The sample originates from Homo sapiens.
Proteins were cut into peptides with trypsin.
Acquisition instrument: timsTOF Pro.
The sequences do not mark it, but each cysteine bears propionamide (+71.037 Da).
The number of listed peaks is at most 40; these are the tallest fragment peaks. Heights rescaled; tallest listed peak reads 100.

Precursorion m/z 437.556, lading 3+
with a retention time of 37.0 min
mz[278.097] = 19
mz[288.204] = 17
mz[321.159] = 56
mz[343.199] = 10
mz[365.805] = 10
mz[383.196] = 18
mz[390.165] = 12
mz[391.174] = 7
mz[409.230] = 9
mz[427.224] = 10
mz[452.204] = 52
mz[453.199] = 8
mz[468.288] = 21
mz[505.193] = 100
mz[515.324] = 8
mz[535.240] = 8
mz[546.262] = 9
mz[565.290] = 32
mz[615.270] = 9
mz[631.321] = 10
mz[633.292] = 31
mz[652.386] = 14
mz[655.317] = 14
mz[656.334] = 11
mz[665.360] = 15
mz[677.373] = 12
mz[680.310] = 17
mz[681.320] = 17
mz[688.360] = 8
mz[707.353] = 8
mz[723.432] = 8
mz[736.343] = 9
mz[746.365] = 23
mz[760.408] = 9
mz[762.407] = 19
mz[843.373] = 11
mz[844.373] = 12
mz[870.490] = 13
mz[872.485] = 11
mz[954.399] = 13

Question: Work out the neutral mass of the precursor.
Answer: (m/z − 1.00728) × 3 = 1309.646 Da.

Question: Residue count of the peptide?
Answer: 10 amino acid residues.

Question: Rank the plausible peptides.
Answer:
#1 LKPEYDIMCK, probability 99%

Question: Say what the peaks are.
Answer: 321.159 [y2]; 390.165 [int PEY]; 452.204 [y3]; 468.288 [b4]; 505.193 [int PEYD]; 535.240 [y8^2]; 565.290 [y4]; 680.310 [y5]; 746.365 [b6]; 843.373 [y6]; 954.399 [y7-H2O]

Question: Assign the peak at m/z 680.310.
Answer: m/z 680.310 is labelled y5, which refers to the last 5 residues (DIMCK), charge 1+.

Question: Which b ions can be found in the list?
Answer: b4 and b6.

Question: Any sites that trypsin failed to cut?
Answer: There are none.

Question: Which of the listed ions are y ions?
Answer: y2, y3, y4, y5, y6 and y8.